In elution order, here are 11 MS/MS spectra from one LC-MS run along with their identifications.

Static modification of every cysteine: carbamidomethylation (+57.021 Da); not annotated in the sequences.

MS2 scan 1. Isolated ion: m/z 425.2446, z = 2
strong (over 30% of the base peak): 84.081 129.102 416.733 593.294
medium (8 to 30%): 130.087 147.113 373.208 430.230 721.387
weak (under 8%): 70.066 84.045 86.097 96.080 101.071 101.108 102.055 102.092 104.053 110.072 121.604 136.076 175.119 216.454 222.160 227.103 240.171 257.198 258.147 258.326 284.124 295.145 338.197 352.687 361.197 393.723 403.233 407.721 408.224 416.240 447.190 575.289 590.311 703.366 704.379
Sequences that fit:
1. KKYGPEK: very strong
Precursor mass error: -1.1 ppm
Bonds covered: 5 of 6
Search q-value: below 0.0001
Species: Nasonia vitripennis
Ions assigned:
- immonium K-NH3, 84.081
- y1-H2O, 129.102
- p-NH3++, 416.733
- y5, 593.294
- y1, 147.113
- y4, 430.230
- y1-NH3, 130.087
- y6, 721.387
- y3, 373.208
- a1, 101.108
- immonium P, 70.066
- p-H2O++, 416.240
- b2, 257.198
- b2-NH3, 240.171
- y6-NH3++, 352.687
- internal PE, 227.103
- y2-H2O, 258.147
- internal YGPE, 447.190
- internal GPE, 284.124
- b3-NH3, 403.233
- y6++, 361.197
- immonium Y, 136.076
- immonium E-H2O, 84.045
- immonium E, 102.055

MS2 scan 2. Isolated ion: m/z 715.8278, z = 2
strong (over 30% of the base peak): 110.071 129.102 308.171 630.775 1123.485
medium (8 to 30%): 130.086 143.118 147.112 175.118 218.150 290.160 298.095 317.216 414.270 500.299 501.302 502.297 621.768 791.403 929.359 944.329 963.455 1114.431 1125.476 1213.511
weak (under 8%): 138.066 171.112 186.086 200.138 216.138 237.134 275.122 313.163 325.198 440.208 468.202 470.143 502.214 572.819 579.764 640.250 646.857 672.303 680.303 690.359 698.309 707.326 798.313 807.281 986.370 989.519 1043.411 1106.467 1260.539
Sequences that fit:
1. AVHCGDTGMGQVAK: very strong
Precursor mass error: -2.2 ppm
Bonds covered: 12 of 13
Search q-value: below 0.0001
Ions assigned:
- y12++, 630.775
- immonium H, 110.071
- b3, 308.171
- y11, 1123.485
- y1-H2O, 129.102
- y10, 963.455
- y2, 218.150
- b3-H2O, 290.160
- b11, 1114.431
- y1, 147.112
- y8, 791.403
- internal HC, 298.095
- y3, 317.216
- y1-NH3, 130.086
- a2, 143.118
- b9, 929.359
- y5, 502.297
- b12, 1213.511
- y12-H2O++, 621.768
- y12, 1260.539
- a4, 440.208
- y7, 690.359
- y13++, 680.303
- b4, 468.202
- internal VH, 237.134
- b6, 640.250
- b10, 986.370
- internal HCGD, 470.143
- y2-H2O, 200.138
- b8, 798.313
- b2, 171.112
- y11-NH3, 1106.467
- internal GQ, 186.086

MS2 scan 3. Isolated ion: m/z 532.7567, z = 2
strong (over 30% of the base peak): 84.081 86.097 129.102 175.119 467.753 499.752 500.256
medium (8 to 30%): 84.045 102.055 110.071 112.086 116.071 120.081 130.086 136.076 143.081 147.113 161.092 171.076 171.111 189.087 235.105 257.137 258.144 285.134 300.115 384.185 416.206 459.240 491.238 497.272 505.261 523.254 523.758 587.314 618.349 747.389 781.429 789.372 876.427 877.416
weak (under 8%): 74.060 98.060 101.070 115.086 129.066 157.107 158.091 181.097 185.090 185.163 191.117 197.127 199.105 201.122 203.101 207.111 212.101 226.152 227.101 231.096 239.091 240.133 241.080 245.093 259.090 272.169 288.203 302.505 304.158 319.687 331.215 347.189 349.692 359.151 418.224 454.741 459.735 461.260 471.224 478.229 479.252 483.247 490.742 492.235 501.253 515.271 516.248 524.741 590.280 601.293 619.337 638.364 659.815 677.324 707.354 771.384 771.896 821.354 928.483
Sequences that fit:
1. STEEISAAEK: very strong
Precursor mass error: -4.2 ppm
Bonds covered: 8 of 9
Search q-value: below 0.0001
Species: Nasonia vitripennis
Ions assigned:
- y1-H2O, 129.102
- immonium K-NH3, 84.081
- immonium L/I, 86.097
- y5, 505.261
- b8, 789.372
- y1, 147.113
- y8, 876.427
- a2, 161.092
- b2, 189.087
- b2-H2O, 171.076
- y7, 747.389
- immonium E, 102.055
- y6, 618.349
- y1-NH3, 130.086
- y2-H2O, 258.144
- p-H2O++, 523.758
- immonium E-H2O, 84.045
- b3-H2O, 300.115
- y3, 347.189
- immonium T, 74.060
- y4, 418.224

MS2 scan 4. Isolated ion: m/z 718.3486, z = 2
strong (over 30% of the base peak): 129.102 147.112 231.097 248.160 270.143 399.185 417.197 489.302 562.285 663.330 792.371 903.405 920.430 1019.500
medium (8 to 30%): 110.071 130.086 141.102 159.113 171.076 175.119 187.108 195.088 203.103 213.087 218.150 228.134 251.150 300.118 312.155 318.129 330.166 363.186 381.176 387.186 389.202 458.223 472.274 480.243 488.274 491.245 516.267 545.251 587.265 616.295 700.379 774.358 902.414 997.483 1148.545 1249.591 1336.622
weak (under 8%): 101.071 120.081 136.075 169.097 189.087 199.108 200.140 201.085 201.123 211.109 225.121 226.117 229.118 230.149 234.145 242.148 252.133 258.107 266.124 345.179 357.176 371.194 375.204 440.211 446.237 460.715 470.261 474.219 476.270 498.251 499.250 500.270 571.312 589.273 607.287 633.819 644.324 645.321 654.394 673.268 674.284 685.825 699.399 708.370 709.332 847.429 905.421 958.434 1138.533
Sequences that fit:
1. VSTEVQETAQDTK: very strong
Precursor mass error: -0.8 ppm
Bonds covered: 12 of 12
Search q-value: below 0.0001
Ions assigned:
- y8, 920.430
- y9, 1019.500
- y7, 792.371
- y8-NH3, 903.405
- y6, 663.330
- b4, 417.197
- y2, 248.160
- internal TE, 231.097
- y1-H2O, 129.102
- y5, 562.285
- b3-H2O, 270.143
- b4-H2O, 399.185
- y1, 147.112
- y10, 1148.545
- y3, 363.186
- b2, 187.108
- y4, 491.245
- internal STE-H2O, 300.118
- y11, 1249.591
- a2, 159.113
- internal STE, 318.129
- internal TE-CO, 203.103
- internal TEV, 330.166
- b5, 516.267
- y8-H2O, 902.414
- internal TEV-H2O, 312.155
- y7-H2O, 774.358
- internal TE-H2O, 213.087
- a4, 389.202
- internal TEVQ, 458.223
- y11-H2O++, 616.295
- y12, 1336.622
- y5-NH3, 545.251
- internal ST-H2O, 171.076
- internal VQ, 228.134
- a5, 488.274
- y1-NH3, 130.086
- y6-H2O, 645.321
- internal ST, 189.087
- internal EV-H2O, 211.109
- internal EV, 229.118
- b6, 644.324
- y4-NH3, 474.219
- immonium Q, 101.071
- internal EVQ, 357.176
- b2-H2O, 169.097
- y2-H2O, 230.149
- y3-H2O, 345.179
- internal QE, 258.107
- b5-H2O, 498.251
- y8++, 460.715
- internal EV-CO, 201.123
- internal VQ-CO, 200.140

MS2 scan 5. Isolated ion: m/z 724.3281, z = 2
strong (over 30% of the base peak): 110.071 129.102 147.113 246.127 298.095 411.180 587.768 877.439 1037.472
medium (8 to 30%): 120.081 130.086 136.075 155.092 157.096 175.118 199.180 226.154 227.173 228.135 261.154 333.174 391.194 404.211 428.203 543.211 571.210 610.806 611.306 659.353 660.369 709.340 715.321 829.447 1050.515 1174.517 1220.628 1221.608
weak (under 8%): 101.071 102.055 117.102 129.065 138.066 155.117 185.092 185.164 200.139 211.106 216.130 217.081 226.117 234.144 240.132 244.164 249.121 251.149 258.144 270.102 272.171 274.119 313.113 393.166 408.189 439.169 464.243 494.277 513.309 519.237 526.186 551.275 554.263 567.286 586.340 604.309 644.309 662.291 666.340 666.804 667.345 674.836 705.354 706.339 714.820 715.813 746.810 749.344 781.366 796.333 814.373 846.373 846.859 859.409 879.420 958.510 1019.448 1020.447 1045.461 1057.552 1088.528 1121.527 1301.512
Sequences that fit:
1. CLHCPAGTFAGEK: very strong
Precursor mass error: +2.2 ppm
Bonds covered: 10 of 12
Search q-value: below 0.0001
Ions assigned:
- y9, 877.439
- y1-H2O, 129.102
- b3, 411.180
- y10, 1037.472
- immonium H, 110.071
- y11++, 587.768
- y1, 147.113
- a2, 246.127
- internal HC, 298.095
- b4, 571.210
- immonium F, 120.081
- y1-NH3, 130.086
- a4, 543.211
- p-H2O++, 715.321
- y11, 1174.517
- y3, 333.174
- y4, 404.211
- y7, 709.340
- y5, 551.275
- p-NH3++, 715.813
- internal AG-CO, 101.071
- b3-H2O, 393.166
- y2-H2O, 258.144
- y10-NH3, 1020.447
- internal HC-CO, 270.102
- b7, 796.333
- internal LH, 251.149
- internal AG, 129.065
- b2, 274.119
- y10-H2O, 1019.448
- y10++, 519.237
- internal PAG, 226.117
- y12++, 644.309
- immonium E, 102.055
- internal TF, 249.121

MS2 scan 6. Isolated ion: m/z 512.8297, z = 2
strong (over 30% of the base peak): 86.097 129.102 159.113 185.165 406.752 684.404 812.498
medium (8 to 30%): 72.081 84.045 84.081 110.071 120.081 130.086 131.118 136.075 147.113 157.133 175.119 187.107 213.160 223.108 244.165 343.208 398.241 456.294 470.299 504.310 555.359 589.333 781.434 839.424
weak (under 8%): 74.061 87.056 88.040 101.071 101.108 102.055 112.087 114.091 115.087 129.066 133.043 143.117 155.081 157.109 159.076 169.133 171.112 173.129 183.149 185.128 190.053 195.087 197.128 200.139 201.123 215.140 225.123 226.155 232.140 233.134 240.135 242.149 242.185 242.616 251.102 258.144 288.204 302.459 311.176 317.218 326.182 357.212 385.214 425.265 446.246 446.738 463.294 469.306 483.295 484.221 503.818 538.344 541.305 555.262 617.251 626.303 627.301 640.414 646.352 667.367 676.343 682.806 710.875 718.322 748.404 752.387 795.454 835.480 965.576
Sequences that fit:
1. VIKEVIPAR: very strong
Precursor mass error: +0.8 ppm
Bonds covered: 7 of 8
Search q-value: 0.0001
Ions assigned:
- immonium L/I, 86.097
- y7++, 406.752
- y6, 684.404
- a2, 185.165
- y7, 812.498
- immonium K-NH3, 84.081
- immonium V, 72.081
- y5, 555.359
- y1, 175.119
- p-NH3++, 504.310
- y3, 343.208
- y4, 456.294
- b4, 470.299
- b2, 213.160
- y7-NH3++, 398.241
- immonium E-H2O, 84.045
- y8++, 463.294
- immonium E, 102.055
- internal IK, 242.185
- internal KE-H2O, 240.135
- immonium K, 101.108
- y3-NH3, 326.182
- immonium R-NH3, 112.087
- internal KEV, 357.212
- internal KE, 258.144
- y1-H2O, 157.109

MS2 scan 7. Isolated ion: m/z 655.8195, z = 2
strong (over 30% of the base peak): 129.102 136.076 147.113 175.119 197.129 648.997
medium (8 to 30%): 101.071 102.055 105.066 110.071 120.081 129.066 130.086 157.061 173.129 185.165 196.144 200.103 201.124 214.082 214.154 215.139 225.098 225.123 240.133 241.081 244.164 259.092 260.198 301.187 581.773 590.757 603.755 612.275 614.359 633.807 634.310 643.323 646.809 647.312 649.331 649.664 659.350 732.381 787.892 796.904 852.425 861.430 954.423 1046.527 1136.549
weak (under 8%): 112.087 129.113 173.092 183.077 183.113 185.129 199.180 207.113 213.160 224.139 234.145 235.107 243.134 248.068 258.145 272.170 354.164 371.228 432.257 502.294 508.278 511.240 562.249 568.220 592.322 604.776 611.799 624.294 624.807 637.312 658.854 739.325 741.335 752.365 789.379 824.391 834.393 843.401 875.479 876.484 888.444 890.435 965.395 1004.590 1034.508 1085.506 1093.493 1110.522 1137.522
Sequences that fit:
1. VTGVDSPM[Oxidation]PYTK: very strong
Precursor mass error: +1.6 ppm
Bonds covered: 6 of 11
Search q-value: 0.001
Species: Nasonia vitripennis
Ions assigned:
- y1-H2O, 129.102
- y1, 147.113
- immonium Y, 136.076
- y1-NH3, 130.086
- b3-H2O, 240.133
- a2, 173.129
- p-NH3++, 647.312
- b2, 201.124
- y8, 954.423
- p-H2O++, 646.809
- y4, 508.278
- b3, 258.145
- y6, 752.365
- b2-H2O, 183.113
- y10-NH3, 1093.493
- y10, 1110.522

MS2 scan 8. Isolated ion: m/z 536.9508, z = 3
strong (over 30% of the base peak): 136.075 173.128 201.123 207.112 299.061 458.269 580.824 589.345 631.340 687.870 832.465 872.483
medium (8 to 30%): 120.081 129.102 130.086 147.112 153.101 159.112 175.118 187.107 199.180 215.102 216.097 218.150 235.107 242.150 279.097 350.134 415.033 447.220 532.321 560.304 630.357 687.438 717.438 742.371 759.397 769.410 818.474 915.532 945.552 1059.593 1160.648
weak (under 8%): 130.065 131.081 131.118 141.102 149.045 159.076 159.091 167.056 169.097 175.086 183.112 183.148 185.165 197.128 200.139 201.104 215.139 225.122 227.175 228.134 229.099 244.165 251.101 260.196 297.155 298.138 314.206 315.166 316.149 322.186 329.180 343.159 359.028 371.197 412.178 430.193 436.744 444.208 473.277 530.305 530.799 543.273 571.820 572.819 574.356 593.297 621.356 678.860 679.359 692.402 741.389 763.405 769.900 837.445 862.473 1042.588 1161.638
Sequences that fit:
1. AYDVTNIDKGPIFR: very strong
Precursor mass error: -0.1 ppm
Bonds covered: 11 of 13
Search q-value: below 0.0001
Species: Nasonia vitripennis
Ions assigned:
- immonium Y, 136.075
- a2, 207.112
- y12++, 687.870
- y7, 832.465
- y5, 589.345
- y10++, 580.824
- y6, 717.438
- internal DV-CO, 187.107
- y11++, 630.357
- immonium F, 120.081
- b2, 235.107
- b3, 350.134
- y1, 175.118
- internal TN, 216.097
- internal DV, 215.102
- y9, 1059.593
- internal YD, 279.097
- y4, 532.321
- y10, 1160.648
- y8, 945.552
- y9++, 530.305
- internal DVTN, 430.193
- y12-NH3++, 679.359
- internal VTN, 315.166
- internal DVT, 316.149
- internal NI-CO, 200.139
- y12-H2O++, 678.860
- internal TNID, 444.208
- internal DVT-H2O, 298.138
- y11-H2O++, 621.356
- y10-H2O++, 571.820
- internal NI, 228.134
- y2, 322.186
- internal TNI, 329.180
- y8++, 473.277
- internal VTN-H2O, 297.155
- internal YD-CO, 251.101
- internal NID, 343.159
Probable co-eluting peptide: SLLQALNDAK (2+, m/z 536.80): y1 147.112, b2 201.123, y2 218.150, b3 314.206, y4 447.220, y5 560.304, y6 631.340, y7 759.397, y8 872.483

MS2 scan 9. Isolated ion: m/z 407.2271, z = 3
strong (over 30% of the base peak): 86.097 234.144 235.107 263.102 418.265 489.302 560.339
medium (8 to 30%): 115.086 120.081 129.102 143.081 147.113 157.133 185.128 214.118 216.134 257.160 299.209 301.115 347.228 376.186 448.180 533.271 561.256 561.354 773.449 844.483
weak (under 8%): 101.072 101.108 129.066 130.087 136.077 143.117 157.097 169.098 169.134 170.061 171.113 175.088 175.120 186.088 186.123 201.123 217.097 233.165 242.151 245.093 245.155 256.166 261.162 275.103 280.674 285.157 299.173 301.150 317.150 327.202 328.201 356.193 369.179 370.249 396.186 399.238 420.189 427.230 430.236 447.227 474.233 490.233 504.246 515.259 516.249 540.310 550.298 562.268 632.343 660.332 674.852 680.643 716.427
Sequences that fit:
1. DFIAGGVAAAISK: very strong
Precursor mass error: -1.1 ppm
Bonds covered: 10 of 12
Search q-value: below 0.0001
Species: Nasonia vitripennis
Ions assigned:
- a2, 235.107
- y6, 560.339
- y2, 234.144
- immonium L/I, 86.097
- y4, 418.265
- y5, 489.302
- b2, 263.102
- y1-H2O, 129.102
- y3, 347.228
- internal IA-CO, 157.133
- internal AA-CO, 115.086
- internal AA, 143.081
- immonium F, 120.081
- internal GGV, 214.118
- y1, 147.113
- y9, 773.449
- y2-H2O, 216.134
- internal IA, 185.128
- b3, 376.186
- y10, 844.483
- internal FI-CO, 233.165
- internal AGGV, 285.157
- internal FI, 261.162
- internal AGG, 186.088
- y1-NH3, 130.087
- internal AAAI, 327.202
- b7, 660.332
- internal AG, 129.066
- y4-NH3++, 201.123
- y5++, 245.155
- y8, 716.427
- b4, 447.227
- a7, 632.343
- internal AAI, 256.166
- internal IAGG, 299.173
- b5, 504.246
- internal VA, 171.113
- y6++, 280.674
- internal IAG, 242.151
- internal GV, 157.097
- internal VA-CO, 143.117
- internal AG-CO, 101.072
- b2-H2O, 245.093
- immonium K, 101.108

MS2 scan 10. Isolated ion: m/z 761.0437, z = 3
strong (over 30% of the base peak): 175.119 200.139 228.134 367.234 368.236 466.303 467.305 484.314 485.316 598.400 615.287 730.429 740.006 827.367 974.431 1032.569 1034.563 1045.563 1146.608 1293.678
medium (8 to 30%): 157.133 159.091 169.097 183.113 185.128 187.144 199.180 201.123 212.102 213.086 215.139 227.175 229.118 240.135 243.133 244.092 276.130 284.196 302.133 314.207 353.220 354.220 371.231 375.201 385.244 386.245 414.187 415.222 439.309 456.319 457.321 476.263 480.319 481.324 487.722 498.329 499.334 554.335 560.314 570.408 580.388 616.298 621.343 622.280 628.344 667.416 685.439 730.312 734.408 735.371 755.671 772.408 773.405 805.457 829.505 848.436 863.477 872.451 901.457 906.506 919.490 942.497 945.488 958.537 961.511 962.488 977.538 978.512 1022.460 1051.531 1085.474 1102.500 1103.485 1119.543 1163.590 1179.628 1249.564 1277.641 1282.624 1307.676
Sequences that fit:
1. KPPPTPAETLFQFPDGYGYR: strong
Precursor mass error: -5.4 ppm
Bonds covered: 8 of 19
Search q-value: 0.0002
Species: Nasonia vitripennis
Ions assigned:
- y7, 827.367
- y8, 974.431
- y1, 175.119
- y5, 615.287
- b10, 1032.569
- b9, 919.490
- y9, 1102.500
- b11, 1179.628
- y7++, 414.187
- y10, 1249.564
- y8++, 487.722
- y6, 730.312
- y9-NH3, 1085.474
Probable co-eluting peptide: NIFTSEVGLSNLAR (2+, m/z 760.91): b2 228.134, b3 375.201, y5 560.314, y10 1045.563, y11 1146.608, y12 1293.678

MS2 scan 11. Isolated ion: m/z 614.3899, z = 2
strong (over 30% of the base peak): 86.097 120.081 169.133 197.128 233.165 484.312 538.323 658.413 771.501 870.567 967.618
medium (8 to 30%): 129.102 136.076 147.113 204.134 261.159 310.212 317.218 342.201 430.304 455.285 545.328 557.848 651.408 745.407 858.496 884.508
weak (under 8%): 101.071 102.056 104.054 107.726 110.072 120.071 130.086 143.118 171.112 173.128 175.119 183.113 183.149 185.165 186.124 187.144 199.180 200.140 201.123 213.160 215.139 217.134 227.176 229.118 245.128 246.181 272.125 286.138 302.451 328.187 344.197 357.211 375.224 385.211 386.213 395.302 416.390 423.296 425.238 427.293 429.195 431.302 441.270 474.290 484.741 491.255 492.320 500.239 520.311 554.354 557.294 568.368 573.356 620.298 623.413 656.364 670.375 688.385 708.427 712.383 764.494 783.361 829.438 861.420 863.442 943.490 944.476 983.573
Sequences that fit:
1. IFPVIIDILGK: very strong
Precursor mass error: +1.1 ppm
Bonds covered: 10 of 10
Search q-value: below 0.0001
Species: Nasonia vitripennis
Ions assigned:
- y7, 771.501
- immonium L/I, 86.097
- internal PV-CO, 169.133
- a2, 233.165
- internal PV, 197.128
- y9++, 484.312
- y9, 967.618
- immonium F, 120.081
- y6, 658.413
- y8, 870.567
- internal PVIID, 538.323
- b2, 261.159
- internal PVI, 310.212
- internal PVIIDI, 651.408
- y2, 204.134
- y5, 545.328
- y1-H2O, 129.102
- y4, 430.304
- y3, 317.218
- y1, 147.113
- internal IIDI, 455.285
- internal IID, 342.201
- y10++, 557.848
- internal PVII, 423.296
- internal VI-CO, 185.165
- internal ID-CO, 201.123
- internal ID, 229.118
- y1-NH3, 130.086
- internal II-CO, 199.180
- internal VI, 213.160
- internal II, 227.176
- y2-H2O, 186.124
- internal LG, 171.112
- internal VIID, 441.270
- internal LG-CO, 143.118
- internal FP, 245.128
- internal FP-CO, 217.134
- internal FPV, 344.197
Probable co-eluting peptide: LTLKAEDLVLGDVVEVK (3+, m/z 614.36): b2 215.139, y2 246.181, y3 375.224, y4 474.290, y6 688.385, y7 745.407, y8 858.496, b8 884.508, b9 983.573

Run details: Sample from Nasonia vitripennis. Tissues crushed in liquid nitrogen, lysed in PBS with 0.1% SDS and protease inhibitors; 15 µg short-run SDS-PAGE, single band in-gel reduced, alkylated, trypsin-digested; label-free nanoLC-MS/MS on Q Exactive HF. The digest was prepared with trypsin. Instrument of acquisition: Q Exactive HF.